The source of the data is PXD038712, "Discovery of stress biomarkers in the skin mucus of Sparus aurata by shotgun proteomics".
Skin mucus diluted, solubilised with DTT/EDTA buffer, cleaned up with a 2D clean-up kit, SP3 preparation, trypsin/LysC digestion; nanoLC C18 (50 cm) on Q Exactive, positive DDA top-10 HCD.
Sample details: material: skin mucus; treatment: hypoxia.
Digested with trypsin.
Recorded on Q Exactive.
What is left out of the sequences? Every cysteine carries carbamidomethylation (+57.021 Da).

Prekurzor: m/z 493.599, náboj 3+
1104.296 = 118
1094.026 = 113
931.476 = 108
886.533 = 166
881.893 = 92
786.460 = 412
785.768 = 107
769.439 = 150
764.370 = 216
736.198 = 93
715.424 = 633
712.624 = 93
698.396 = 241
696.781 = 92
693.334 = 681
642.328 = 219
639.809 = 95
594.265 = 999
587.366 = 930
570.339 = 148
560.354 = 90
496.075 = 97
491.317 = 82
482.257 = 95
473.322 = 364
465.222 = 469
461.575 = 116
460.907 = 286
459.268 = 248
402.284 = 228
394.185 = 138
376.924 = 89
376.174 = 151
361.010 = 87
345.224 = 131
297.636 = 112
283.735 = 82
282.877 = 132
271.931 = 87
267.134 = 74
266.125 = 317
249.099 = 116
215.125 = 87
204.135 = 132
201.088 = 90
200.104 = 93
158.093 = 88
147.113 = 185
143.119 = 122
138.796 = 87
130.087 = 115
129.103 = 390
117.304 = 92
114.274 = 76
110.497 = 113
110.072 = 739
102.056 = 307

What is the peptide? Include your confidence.
HQQAEVAQNAVRK [99%]

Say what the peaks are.
102.056 (imm(E)) | 110.072 (imm(H)) | 129.103 (y1-H2O) | 130.087 (y1-NH3) | 147.113 (y1) | 200.104 (internal QA) | 201.088 (internal AE) | 249.099 (b2-NH3) | 266.125 (b2) | 297.636 (b5²⁺) | 376.174 (b3-H2O) | 394.185 (b3) | 402.284 (y3) | 465.222 (b4) | 473.322 (y4) | 570.339 (y5-NH3) | 587.366 (y5) | 594.265 (b5) | 693.334 (b6) | 698.396 (y6-NH3) | 715.424 (y6) | 764.370 (b7) | 769.439 (y7-NH3) | 786.460 (y7)

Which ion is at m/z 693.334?
The annotation at m/z 693.334 is b6, which stands for the first 6 residues (HQQAEV), charge 1+.

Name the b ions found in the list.
b2, b3, b4, b5, b6 and b7.